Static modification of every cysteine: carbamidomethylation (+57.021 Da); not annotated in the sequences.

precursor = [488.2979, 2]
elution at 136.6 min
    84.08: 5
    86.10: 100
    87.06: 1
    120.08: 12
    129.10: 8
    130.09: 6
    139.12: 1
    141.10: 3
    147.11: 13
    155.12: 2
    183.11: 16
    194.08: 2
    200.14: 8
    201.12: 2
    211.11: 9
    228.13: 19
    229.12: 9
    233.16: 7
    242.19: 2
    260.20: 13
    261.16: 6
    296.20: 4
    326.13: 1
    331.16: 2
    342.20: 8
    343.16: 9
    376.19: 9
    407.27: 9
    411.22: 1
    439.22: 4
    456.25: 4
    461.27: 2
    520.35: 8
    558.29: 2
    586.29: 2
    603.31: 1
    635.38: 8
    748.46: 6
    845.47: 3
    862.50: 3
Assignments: 86.10 is L/I immonium; 228.13 is b2; 147.11 is y1; 260.20 is y2; 120.08 is F immonium; 229.12 is int ID; 211.11 is b2-NH3; 343.16 is int NID; 407.27 is y3; 376.19 is int DLF; 635.38 is y5; 342.20 is int IDL; 200.14 is a2; 520.35 is y4; 129.10 is y1-H2O; 233.16 is int LF-CO; 130.09 is y1-NH3; 261.16 is int LF; 748.46 is y6; 84.08 is K-NH3 immonium; 439.22 is b4-NH3; 456.25 is b4; 862.50 is y7; 845.47 is y7-NH3; 201.12 is int ID-CO; 242.19 is y2-H2O; 87.06 is N immonium
ID: LNIDLFLK [99%]
Modifications: none
Formula: C47H78N10O12
Calculated monoisotopic mass: 974.5801 Da
Precursor mass error: +1.2 ppm
Matched intensity: 88%
Bonds covered: 7 of 7
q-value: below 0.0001
Source protein: Putative heat shock protein 70 (Hsp70) (G4V910)
Residues: 326-333
Observed mass: 974.581 Da
Residues whose order the peaks leave open: none

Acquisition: Sample from Schistosoma mansoni. Experimental condition: material: male head; time: adult, 45 days after mouse infection; sex: male. The proteins had been digested by trypsin.